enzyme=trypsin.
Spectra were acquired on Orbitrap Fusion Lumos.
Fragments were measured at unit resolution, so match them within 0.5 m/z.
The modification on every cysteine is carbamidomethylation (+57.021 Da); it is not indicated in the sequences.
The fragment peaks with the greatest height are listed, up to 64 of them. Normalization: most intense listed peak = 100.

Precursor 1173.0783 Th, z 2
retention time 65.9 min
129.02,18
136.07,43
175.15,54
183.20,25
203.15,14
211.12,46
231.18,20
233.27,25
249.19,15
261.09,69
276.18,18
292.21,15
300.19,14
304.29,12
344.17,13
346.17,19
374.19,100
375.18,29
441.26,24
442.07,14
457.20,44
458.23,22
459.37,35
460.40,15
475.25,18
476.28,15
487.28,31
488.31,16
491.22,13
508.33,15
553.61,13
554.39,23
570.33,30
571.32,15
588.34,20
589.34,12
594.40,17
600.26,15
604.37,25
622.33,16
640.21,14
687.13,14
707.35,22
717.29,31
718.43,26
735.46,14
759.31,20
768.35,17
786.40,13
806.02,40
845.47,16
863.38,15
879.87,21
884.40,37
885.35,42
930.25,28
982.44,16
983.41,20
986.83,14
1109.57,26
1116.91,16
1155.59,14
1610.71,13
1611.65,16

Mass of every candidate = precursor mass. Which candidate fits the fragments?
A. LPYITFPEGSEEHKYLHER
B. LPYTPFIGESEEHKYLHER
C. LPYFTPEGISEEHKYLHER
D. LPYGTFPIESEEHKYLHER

It's A: LPYITFPEGSEEHKYLHER.

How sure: 0.99
Fragment annotation: 136.07 is imm Y, 175.15 is y1, 183.20 is a2, 211.12 is b2, 304.29 is y2, 346.17 is a3, 374.19 is b3, 375.18 is b3 isotope, 441.26 is y3, 459.37 is a4, 487.28 is b4, 554.39 is y4, 570.33 is b5-H2O, 571.32 is b5-H2O isotope, 588.34 is b5, 707.35 is a6, 717.29 is y5, 735.46 is b6, 806.02 is y13^2+, 845.47 is y6, 879.87 is y14^2+, 982.44 is y7, 1610.71 is y13